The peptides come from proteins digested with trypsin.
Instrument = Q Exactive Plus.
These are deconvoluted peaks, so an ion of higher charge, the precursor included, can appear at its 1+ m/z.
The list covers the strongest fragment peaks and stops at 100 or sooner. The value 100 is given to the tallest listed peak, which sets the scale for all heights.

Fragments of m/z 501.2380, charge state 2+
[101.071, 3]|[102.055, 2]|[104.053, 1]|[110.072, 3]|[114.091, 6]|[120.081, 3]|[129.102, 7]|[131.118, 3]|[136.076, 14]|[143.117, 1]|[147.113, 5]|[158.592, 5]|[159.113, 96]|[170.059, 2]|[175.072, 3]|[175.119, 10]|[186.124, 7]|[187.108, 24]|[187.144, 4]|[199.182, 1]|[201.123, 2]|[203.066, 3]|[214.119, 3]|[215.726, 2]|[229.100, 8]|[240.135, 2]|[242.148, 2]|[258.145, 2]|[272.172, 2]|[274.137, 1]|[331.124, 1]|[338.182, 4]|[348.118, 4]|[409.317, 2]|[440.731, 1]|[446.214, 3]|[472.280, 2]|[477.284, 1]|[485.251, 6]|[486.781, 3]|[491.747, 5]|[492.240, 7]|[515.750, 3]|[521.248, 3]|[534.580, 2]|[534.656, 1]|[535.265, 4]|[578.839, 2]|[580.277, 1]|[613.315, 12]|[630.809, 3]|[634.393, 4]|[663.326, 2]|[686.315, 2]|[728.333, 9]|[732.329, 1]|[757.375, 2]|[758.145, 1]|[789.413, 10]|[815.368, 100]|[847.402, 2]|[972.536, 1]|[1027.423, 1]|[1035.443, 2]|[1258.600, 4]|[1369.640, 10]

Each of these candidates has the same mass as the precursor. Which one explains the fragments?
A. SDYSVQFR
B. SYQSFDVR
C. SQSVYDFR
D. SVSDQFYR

Answer: D

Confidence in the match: 0.99
Marked peaks:
* 815.37 = y6
* 159.11 = a2
* 187.11 = b2
* 136.08 = imm. Y
* 613.32 = y4
* 175.12 = y1
* 728.33 = y5
* 485.25 = y3
* 338.18 = y2
* 203.07 = internal SD
* 101.07 = imm. Q
* 120.08 = imm. F
* 175.07 = internal SD-CO
* 331.12 = internal SDQ
* 274.14 = b3